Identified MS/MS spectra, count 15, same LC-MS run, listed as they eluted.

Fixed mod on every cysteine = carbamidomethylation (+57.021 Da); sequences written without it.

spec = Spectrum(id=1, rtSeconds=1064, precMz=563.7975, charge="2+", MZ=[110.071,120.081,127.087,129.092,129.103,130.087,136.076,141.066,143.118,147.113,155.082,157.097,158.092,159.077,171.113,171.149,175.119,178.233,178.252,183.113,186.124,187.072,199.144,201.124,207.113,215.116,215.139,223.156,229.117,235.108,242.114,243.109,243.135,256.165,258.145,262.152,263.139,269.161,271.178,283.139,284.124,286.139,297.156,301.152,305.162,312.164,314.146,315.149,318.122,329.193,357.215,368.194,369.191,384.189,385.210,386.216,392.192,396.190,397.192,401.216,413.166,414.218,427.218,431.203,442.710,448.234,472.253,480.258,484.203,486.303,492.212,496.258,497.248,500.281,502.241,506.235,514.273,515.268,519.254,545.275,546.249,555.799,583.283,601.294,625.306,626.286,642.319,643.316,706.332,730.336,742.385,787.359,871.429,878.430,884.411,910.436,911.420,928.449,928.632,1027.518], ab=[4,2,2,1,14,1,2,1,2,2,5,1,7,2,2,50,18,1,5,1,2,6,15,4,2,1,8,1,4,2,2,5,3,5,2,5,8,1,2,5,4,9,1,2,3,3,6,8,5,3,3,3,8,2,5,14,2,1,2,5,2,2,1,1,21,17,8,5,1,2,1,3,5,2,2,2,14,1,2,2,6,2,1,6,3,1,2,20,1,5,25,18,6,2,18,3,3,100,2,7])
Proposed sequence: VVGEVEQGPGR - high
Protein: Selenide, water dikinase (selD, Q2RI12)
Protein's organism: Moorella thermoacetica
Fragment ions: int GP-28 127.087; int VG-28 129.103; int GP 155.082; int VG 157.097; y1-17 158.092; int GE-28 159.077; a2 171.149; y1 175.119; int GE 187.072; b2 199.144; int EV-28 201.124; y2-17 215.116; int EV 229.117; b3 256.165; int QGP 283.139; int VGE 286.139; y3-17 312.164; y3 329.193; a4 357.215; y4-17 369.191; b4 385.210; y4 386.216; y5-17 497.248; y5 514.273; y6-18 625.306; y6-17 626.286; y6 643.316; y7 742.385; y8 871.429; b9-17 878.430; y9-18 910.436; y9-17 911.420; y9 928.449; y10 1027.518

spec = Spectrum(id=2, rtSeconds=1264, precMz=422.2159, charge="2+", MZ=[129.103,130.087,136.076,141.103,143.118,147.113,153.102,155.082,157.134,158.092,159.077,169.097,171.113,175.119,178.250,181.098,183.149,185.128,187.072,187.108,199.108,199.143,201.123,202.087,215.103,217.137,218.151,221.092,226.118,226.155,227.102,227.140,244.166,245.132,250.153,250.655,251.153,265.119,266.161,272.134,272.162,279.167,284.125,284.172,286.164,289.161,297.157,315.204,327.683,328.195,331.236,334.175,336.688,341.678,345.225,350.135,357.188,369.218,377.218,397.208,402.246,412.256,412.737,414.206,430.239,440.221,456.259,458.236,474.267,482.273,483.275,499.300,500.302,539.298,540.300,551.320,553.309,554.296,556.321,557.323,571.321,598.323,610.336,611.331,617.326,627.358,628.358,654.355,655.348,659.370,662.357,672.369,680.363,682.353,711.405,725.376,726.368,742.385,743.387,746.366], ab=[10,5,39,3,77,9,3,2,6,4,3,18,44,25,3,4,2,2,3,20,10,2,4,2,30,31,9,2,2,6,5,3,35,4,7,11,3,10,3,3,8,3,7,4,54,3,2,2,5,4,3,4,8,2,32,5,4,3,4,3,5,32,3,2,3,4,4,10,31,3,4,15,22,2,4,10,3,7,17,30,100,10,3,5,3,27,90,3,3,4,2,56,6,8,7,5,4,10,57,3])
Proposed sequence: YEGYIAK - fairly high
Fragment ions: y1-18 129.103; y1-17 130.087; immonium Y 136.076; y1 147.113; y2-17 201.123; y2 218.151; a2 265.119; y3 331.236; b3 350.135; y5 551.320; y6-18 662.357; y6 680.363
Likely interfering peptide: VDAGPLNR (2+, m/z 421.23): y1 175.119; b2 215.103; y2 289.161; y3 402.246; y4 499.300; y5 556.321; y6 627.358; y7 742.385

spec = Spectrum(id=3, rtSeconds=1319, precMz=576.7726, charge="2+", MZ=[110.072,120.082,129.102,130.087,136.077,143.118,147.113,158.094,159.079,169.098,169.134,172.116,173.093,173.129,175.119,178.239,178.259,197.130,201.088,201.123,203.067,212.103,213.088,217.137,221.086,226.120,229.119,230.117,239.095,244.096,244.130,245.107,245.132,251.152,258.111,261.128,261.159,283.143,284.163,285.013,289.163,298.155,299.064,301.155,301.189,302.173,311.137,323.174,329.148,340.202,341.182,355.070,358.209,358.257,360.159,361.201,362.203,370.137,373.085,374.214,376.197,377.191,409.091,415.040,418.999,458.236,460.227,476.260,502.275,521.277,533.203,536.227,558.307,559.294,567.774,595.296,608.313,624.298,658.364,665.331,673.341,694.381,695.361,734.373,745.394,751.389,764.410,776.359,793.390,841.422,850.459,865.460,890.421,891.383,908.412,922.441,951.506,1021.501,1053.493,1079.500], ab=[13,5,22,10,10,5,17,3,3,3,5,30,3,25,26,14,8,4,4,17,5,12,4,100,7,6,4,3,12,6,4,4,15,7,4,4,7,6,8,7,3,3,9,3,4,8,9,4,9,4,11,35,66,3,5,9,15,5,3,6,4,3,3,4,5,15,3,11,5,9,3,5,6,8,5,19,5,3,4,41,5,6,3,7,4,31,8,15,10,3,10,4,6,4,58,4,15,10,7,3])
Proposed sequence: MIDQGSYPNK - high
Protein: PilT protein-like protein (Moth_0679, Q2RKN6)
Protein's organism: Moorella thermoacetica
Fragment ions: y1-18 129.102; y1-17 130.087; immonium Y 136.077; y1 147.113; a2 217.137; y2-17 244.130; b2 245.132; y2 261.159; y3-18 340.202; y3-17 341.182; y3 358.209; b3 360.159; y4 521.277; p-18^2+ 567.774; y5 608.313; y6 665.331; y7-17 776.359; y7 793.390; y8-18 890.421; y8-17 891.383; y8 908.412; y9 1021.501
Likely interfering peptide: SLTVGVHGPER (2+, m/z 576.31): y1 175.119; b2 201.123; b3 302.173; y4 458.236; y5 595.296; y7 751.389; y8 850.459; y9 951.506

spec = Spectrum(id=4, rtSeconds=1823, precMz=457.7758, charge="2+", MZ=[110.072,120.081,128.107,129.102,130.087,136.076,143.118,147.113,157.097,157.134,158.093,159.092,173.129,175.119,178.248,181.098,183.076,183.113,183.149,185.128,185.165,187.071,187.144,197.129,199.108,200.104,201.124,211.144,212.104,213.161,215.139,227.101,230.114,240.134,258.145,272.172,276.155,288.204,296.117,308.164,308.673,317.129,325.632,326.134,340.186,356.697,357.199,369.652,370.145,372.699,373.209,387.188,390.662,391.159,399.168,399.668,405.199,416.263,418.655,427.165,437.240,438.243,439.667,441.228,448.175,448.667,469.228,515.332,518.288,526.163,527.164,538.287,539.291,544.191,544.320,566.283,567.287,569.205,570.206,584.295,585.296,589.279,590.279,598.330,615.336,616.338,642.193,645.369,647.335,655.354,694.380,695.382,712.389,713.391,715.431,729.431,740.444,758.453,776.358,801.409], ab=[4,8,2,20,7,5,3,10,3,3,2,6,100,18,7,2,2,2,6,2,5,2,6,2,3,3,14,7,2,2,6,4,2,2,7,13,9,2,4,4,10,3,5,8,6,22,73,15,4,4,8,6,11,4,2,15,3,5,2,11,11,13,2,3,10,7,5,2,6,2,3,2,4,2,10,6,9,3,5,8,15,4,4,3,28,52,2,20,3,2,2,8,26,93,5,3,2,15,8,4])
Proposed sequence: GVLTQQLR - fairly high
Fragment ions: a2 129.102; b2 157.097; y1-17 158.093; y1 175.119; y2 288.204; y3 416.263; y4 544.320; y5 645.369; y6 758.453

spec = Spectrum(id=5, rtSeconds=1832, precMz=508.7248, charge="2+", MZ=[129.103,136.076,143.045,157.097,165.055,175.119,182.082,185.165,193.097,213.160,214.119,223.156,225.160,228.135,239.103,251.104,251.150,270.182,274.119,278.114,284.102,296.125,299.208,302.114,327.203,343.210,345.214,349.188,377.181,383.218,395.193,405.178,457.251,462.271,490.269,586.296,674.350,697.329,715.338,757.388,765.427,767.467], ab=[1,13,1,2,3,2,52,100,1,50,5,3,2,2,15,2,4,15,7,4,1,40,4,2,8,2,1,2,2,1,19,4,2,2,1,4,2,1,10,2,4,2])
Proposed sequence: DWEENPAR - fairly high
Fragment ions: y1 175.119; a2 274.119; b2-18 284.102; b2 302.114; y3 343.210; y4 457.251; y5 586.296; y6-18 697.329; y6 715.338

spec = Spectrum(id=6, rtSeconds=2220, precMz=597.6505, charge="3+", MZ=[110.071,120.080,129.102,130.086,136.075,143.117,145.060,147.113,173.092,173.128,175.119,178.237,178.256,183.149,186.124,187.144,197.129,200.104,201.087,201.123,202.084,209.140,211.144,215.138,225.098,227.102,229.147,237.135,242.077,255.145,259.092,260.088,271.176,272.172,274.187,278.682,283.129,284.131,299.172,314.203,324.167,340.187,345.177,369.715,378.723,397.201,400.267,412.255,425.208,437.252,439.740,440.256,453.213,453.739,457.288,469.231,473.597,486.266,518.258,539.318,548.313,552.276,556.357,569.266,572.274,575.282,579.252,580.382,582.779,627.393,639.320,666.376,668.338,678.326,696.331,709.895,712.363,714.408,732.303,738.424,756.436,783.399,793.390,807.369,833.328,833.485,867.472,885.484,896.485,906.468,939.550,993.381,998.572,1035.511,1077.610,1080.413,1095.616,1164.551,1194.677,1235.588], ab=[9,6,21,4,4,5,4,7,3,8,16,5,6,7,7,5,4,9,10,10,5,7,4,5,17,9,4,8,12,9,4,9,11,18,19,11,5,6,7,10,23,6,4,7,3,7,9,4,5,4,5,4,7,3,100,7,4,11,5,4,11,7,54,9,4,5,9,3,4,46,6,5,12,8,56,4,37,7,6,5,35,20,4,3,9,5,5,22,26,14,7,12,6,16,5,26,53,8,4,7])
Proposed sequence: GSDISHVPLEEAVGKPR - high
Fragment ions: immonium H 110.071; b2 145.060; int EA-28 173.092; int IS-28 173.128; y1 175.119; int PL-28 183.149; int GK 186.124; int VP 197.129; int EA 201.087; int IS 201.123; int HV-28 209.140; int PL 211.144; int SH 225.098; y4^2+ 229.147; int HV 237.135; b3-18 242.077; y2-17 255.145; int EE 259.092; b3 260.088; y2 272.172; y5^2+ 278.682; y6^2+ 314.203; int SHV 324.167; int PLE 340.187; y7-18^2+ 369.715; y7^2+ 378.723; b8^2+ 397.201; y3 400.267; int ISHV 437.252; y4-17 440.256; int DISH 453.213; b9^2+ 453.739; y4 457.288; int PLEE 469.231; b10^2+ 518.258; y10^2+ 548.313; y5 556.357; b6-18 579.252; b11^2+ 582.779; y6 627.393; y12^2+ 666.376; a7 668.338; b7-18 678.326; b7 696.331; y13^2+ 709.895; y7-18 738.424; y7 756.436; b8 793.390; y16^2+ 867.472; y8 885.484; b9 906.468; y9 998.572; b10 1035.511; y10-18 1077.610; y10 1095.616; b11 1164.551; y11 1194.677; b12 1235.588

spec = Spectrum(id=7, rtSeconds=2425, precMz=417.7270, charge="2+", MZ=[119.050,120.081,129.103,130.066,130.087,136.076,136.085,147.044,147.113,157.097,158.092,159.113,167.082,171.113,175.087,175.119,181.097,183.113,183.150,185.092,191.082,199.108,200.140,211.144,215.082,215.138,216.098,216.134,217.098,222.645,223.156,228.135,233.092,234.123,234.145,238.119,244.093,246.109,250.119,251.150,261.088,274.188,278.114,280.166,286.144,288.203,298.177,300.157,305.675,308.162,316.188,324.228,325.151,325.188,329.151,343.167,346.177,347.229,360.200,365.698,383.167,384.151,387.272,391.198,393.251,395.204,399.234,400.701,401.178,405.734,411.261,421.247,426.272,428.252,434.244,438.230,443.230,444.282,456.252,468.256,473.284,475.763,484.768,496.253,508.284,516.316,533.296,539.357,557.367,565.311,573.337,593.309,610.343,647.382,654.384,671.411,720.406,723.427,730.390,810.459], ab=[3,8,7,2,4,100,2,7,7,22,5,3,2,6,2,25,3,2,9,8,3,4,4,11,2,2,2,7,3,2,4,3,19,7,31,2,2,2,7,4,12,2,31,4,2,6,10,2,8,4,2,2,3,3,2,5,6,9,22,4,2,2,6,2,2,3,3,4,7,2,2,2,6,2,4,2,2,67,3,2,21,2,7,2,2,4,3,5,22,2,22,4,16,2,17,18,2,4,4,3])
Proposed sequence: NFGELVR - fairly high
Fragment ions: immonium F 120.081; y1-17 158.092; y1 175.119; a2 234.123; y2 274.188; y3 387.272; y4 516.316; y5 573.337; y6 720.406
Likely interfering peptide: YNLPLSK (2+, m/z 417.74): y1 147.113; y2 234.145; b2 278.114; y3 347.229; b3 391.198; y4 444.282; y5 557.367; y6 671.411

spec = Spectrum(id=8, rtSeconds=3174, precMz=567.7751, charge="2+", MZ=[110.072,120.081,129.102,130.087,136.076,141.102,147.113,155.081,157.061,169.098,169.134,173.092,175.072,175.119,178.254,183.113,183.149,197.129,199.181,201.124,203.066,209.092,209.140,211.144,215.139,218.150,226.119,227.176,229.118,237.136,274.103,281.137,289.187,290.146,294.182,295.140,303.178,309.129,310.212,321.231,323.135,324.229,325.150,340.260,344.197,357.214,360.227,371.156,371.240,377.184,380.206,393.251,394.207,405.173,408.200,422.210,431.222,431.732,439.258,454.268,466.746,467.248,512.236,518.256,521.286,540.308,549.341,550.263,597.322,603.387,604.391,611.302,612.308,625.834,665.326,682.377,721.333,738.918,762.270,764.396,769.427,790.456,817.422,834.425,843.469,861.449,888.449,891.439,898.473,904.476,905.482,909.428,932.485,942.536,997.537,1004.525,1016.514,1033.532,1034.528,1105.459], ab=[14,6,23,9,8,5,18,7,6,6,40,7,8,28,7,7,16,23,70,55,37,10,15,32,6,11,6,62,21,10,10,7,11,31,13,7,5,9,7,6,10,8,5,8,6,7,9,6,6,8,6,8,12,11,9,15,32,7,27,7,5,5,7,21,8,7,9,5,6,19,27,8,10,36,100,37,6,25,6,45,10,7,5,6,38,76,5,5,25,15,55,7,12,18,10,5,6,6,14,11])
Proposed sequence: SDAPVFLDDR - high
Fragment ions: immonium F 120.081; a2 175.072; y1 175.119; b2 203.066; b3 274.103; y2 290.146; int PVF 344.197; b4 371.156; y3 405.173; y8^2+ 466.746; y8^2+ 13C 467.248; y4 518.256; y5 665.326; y6 764.396; y7 861.449; y8 932.485
Likely interfering peptide: ILILGGGHVGQQVAAAAK (3+, m/z 568.34): y1 147.113; y2 218.150; b2 227.176; y3 289.187; b3 340.260; y4 360.227; y9 843.469; y10 942.536

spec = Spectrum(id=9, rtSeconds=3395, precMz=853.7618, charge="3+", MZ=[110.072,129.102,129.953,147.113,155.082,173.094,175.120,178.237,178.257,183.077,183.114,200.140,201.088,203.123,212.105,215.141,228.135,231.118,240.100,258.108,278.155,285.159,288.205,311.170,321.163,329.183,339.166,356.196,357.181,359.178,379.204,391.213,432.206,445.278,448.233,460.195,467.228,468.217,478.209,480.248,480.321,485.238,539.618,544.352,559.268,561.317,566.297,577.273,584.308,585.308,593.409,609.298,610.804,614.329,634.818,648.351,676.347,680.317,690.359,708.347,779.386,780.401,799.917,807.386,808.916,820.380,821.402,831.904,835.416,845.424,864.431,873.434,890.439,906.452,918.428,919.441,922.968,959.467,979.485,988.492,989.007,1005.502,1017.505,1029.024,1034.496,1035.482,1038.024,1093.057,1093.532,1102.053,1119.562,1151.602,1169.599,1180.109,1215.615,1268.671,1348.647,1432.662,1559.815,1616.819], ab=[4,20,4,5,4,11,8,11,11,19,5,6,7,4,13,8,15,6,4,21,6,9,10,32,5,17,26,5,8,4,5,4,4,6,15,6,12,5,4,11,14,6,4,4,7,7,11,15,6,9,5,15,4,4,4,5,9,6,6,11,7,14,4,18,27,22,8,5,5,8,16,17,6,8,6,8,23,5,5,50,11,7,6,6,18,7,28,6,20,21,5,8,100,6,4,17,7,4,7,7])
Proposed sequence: EAGVQVMVEGPGHVPLNHVETTMK - high
Fragment ions: immonium H 110.072; y1-18 129.102; y1 147.113; int GP 155.082; a2 173.094; b2-18 183.077; int VQ-28 200.140; b2 201.088; int VM-28 203.123; int GPG 212.105; int VQ 228.135; int VM 231.118; b3-18 240.100; b3 258.108; y2 278.155; int GVQ 285.159; a4 329.183; b4-18 339.166; int AGVQ 356.196; b4 357.181; int QVM 359.178; y3 379.204; int PGHV 391.213; b5-18 467.228; b5-17 468.217; y4 480.248; b5 485.238; int PLNHV 561.317; b6-18 566.297; b6 584.308; y10^2+ 585.308; y5 609.298; y6-18 690.359; y6 708.347; y14^2+ 780.401; y15-18^2+ 799.917; y15^2+ 808.916; y7 845.424; y16-18^2+ 864.431; y16^2+ 873.434; y17^2+ 922.968; y8 959.467; y18-18^2+ 979.485; y18^2+ 988.492; y19-18^2+ 1029.024; y19^2+ 1038.024; y20-18^2+ 1093.057; y20-17^2+ 1093.532; y20^2+ 1102.053; y21^2+ 1151.602; y10 1169.599; y22^2+ 1180.109; y23^2+ 1215.615; y11 1268.671; y14 1559.815; y15 1616.819

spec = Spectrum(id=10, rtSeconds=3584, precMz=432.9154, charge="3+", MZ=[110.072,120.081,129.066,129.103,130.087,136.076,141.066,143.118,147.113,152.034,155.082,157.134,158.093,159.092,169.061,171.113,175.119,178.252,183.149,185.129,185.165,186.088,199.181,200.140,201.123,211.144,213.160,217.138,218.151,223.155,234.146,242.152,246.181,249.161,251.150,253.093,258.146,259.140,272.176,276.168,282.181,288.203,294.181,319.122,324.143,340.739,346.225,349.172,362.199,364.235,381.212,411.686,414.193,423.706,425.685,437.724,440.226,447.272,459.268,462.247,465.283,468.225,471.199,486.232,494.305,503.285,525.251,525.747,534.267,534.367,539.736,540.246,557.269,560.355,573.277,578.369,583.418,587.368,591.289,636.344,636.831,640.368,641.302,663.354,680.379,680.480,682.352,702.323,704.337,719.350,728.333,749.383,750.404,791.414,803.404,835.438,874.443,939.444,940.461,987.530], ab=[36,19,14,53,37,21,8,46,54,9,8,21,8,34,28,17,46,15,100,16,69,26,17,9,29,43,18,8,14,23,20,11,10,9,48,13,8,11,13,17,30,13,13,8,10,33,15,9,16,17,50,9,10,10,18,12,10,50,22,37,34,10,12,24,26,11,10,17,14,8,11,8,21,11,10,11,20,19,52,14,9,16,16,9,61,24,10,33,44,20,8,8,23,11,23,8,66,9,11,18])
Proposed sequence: VLPIAVFAHDSK - high
Fragment ions: immonium H 110.072; immonium F 120.081; y1-18 129.103; y1-17 130.087; y1 147.113; a2 185.165; b2 213.160; y2 234.146; int PIA 282.181; y3 349.172; y10^3+ 362.199; y8^2+ 437.724; y4-18 468.225; int FAHD 471.199; y4 486.232; y5-17 540.246; y5 557.269; y6 704.337; y7 803.404; y8 874.443; y9 987.530

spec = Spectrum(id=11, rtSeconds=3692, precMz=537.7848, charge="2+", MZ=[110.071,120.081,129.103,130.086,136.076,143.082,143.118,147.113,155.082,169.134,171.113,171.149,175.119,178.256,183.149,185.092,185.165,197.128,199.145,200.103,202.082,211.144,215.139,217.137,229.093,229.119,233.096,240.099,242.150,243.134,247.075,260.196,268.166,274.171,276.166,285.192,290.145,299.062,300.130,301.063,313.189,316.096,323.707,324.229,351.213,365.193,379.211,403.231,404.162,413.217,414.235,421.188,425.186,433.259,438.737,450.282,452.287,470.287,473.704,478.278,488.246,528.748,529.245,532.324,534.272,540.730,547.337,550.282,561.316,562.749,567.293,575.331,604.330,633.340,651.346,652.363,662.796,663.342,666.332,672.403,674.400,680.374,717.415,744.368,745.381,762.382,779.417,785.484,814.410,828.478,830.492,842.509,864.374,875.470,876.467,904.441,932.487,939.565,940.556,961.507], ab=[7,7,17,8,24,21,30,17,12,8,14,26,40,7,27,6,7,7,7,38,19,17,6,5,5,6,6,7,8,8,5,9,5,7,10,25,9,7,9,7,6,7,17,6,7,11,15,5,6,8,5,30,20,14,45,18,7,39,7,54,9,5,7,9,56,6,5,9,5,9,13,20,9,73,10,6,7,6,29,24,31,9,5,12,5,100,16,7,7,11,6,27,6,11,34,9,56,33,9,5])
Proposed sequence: AAGLEVIMDR - high
Fragment ions: b2 143.082; y1 175.119; b3 200.103; a4 285.192; y2 290.145; b4 313.189; y3-17 404.162; y3 421.188; y4 534.272; y5 633.340; y6-18 744.368; y6 762.382; y7 875.470; y8 932.487
Likely interfering peptide: LGAHVPVPGINNAILK (3+, m/z 538.32): y1 147.113; b2 171.113; b3 242.150; y2 260.196; b4 379.211; b5 478.278; b6 575.331; y6 672.403; b7 674.400; b9 828.478; y8 842.509; y9 939.565

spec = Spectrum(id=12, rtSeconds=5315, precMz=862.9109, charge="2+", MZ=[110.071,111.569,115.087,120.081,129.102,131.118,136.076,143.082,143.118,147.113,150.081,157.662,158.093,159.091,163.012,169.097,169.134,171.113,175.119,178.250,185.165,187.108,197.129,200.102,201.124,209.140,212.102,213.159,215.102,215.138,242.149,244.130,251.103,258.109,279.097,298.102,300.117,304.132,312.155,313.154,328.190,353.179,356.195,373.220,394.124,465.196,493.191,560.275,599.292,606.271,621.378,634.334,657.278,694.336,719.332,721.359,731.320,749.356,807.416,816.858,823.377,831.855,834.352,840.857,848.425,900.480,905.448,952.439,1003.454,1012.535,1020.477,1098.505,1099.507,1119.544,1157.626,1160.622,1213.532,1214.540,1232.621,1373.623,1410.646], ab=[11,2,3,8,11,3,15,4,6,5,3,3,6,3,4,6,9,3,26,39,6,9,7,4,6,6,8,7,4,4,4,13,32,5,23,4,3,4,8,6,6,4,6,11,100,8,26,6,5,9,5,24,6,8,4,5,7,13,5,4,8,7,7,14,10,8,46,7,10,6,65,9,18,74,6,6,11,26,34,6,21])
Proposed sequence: DYDVIVDGVDNFPTR - high
Fragment ions: immonium F 120.081; immonium Y 136.076; y1-17 158.093; y1 175.119; int VI-28 185.165; int DV-28 187.108; int VI 213.159; int DV 215.102; a2 251.103; b2 279.097; y3-17 356.195; y3 373.220; b3 394.124; a4 465.196; b4 493.191; y10^2+ 560.275; b5 606.271; y5 634.334; y6 749.356; y7 848.425; y8 905.448; y9-17 1003.454; y9 1020.477; y10 1119.544; y11 1232.621

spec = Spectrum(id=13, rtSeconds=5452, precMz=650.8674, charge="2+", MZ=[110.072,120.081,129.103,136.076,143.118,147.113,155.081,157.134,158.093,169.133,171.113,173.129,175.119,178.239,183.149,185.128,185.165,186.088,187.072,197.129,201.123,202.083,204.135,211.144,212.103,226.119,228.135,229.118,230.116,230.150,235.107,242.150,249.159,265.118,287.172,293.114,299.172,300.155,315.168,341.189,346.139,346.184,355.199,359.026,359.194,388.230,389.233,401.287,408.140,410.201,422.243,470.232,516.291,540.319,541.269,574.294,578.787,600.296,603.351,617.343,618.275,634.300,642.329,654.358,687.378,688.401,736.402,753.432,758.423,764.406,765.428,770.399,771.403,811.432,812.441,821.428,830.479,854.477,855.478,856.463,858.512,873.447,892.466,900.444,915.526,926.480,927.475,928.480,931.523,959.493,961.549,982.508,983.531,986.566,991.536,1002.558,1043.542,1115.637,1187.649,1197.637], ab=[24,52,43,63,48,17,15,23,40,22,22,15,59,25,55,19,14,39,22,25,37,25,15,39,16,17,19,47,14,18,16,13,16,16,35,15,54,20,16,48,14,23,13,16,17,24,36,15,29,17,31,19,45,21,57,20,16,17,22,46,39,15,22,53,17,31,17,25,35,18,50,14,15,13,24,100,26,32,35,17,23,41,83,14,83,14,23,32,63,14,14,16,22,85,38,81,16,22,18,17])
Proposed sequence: NALATNLSDLLR - fairly high
Fragment ions: a2 158.093; y1 175.119; b2 186.088; b3 299.172; y3 401.287; y5 603.351; y7 830.479; b9 900.444; y8 931.523; y9 1002.558; y10 1115.637
Likely interfering peptide: TKEPGSLGEPLYEDVQTVLAEHGK (4+, m/z 650.08): y1 147.113; y2 204.135; b2 230.150; b3 359.194; b6 600.296; y6 654.358; y7 753.432; y8 854.477

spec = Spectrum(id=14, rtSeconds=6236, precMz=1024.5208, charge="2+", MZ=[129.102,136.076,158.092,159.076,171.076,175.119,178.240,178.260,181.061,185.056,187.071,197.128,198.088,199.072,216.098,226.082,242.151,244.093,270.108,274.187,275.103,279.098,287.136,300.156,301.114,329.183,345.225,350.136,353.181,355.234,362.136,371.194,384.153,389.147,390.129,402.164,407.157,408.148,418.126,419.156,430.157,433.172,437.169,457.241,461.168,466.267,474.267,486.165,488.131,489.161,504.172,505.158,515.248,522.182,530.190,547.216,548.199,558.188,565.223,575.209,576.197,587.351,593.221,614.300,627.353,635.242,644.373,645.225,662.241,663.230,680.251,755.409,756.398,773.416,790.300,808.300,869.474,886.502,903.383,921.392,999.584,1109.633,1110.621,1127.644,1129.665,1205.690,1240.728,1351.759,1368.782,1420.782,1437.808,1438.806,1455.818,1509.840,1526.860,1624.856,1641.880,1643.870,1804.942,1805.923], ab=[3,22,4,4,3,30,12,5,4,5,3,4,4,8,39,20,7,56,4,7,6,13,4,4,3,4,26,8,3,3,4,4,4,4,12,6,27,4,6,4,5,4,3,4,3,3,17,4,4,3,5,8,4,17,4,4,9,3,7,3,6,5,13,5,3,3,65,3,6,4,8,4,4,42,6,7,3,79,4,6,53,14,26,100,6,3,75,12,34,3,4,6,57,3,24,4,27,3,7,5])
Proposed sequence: NEYDASQIQILEGLEAVR - high
Fragment ions: immonium Y 136.076; y1-17 158.092; int AS 159.076; y1 175.119; int DA 187.071; a2 216.098; b2-18 226.082; int QI 242.151; b2 244.093; y2 274.187; int YD 279.098; int ASQ 287.136; int LEG 300.156; int SQI 329.183; y3 345.225; int YDA 350.136; int IQI 355.234; int GLEA 371.194; b3-18 389.147; b3-17 390.129; int DASQ 402.164; b3 407.157; int YDAS 437.169; y4-17 457.241; y4 474.267; b4-18 504.172; b4-17 505.158; b4 522.182; a5 565.223; b5-18 575.209; b5-17 576.197; y5 587.351; b5 593.221; y6-17 627.353; y6 644.373; b6-18 662.241; b6-17 663.230; b6 680.251; y7-18 755.409; y7 773.416; b7-18 790.300; y8-17 869.474; y8 886.502; b8-18 903.383; b8 921.392; y9 999.584; y10-18 1109.633; y10-17 1110.621; y10 1127.644; y11 1240.728; y12-17 1351.759; y12 1368.782; y13-18 1437.808; y13-18 13C 1438.806; y13 1455.818; y14-17 1509.840; y14 1526.860; y15-17 1624.856; y15 1641.880; y16 1804.942

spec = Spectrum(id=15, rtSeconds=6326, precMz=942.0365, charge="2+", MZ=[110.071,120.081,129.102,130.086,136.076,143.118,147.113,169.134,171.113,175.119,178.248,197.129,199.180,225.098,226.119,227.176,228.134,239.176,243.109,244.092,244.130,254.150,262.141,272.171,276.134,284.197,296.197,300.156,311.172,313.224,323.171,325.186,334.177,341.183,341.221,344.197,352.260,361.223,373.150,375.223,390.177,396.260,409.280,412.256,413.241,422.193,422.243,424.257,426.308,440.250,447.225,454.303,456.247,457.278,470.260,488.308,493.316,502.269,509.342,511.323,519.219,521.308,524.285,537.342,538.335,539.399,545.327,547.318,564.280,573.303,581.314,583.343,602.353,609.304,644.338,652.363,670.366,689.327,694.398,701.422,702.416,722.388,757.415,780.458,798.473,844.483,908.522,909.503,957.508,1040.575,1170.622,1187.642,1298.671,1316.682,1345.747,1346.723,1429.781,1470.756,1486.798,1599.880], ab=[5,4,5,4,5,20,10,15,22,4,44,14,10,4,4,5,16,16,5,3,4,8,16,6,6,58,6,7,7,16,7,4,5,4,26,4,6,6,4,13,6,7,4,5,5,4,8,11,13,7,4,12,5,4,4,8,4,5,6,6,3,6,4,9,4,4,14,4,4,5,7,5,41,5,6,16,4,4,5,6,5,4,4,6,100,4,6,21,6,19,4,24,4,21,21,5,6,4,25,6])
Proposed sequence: GLIIGLEFNQPVGGLLDK - high
Fragment ions: immonium F 120.081; y1-18 129.102; y1-17 130.086; a2 143.118; y1 147.113; int PV-28 169.134; b2 171.113; int PV 197.129; int LI-28 199.180; int QP 226.119; int LI 227.176; int GGL 228.134; int NQ 243.109; y2-18 244.130; int PVG 254.150; y2 262.141; b3 284.197; int GLE 300.156; int PVGG 311.172; int QPV 325.186; int GGLL 341.221; y3 375.223; int FNQ 390.177; int IGLE 413.241; int PVGGL 424.257; a5 426.308; int GLEF 447.225; b5 454.303; y4 488.308; int EFNQ 519.219; int PVGGLL 537.342; y5 545.327; y6 602.353; y7 701.422; y8-18 780.458; y8 798.473; y9-18 908.522; y9-17 909.503; y10 1040.575; y11-17 1170.622; y11 1187.642; y12-18 1298.671; y12 1316.682; y13 1429.781; y14 1486.798; y15 1599.880

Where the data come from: The biological source of the sample is Moorella thermoacetica ATCC 39073. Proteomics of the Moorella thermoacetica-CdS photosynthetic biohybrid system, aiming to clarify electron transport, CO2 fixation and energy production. Proteins extracted with 1% SDS and 8 M urea, sonicated, trypsin digested, C18 spin column cleanup; EASY-nano-LC 1200 coupled to Orbitrap Fusion Lumos, DDA, label-free. Sample details: strain: ATCC 39073. Proteins were subjected to digestion with trypsin. Peptides were fragmented with HCD and the spectra were recorded on Orbitrap Fusion Lumos.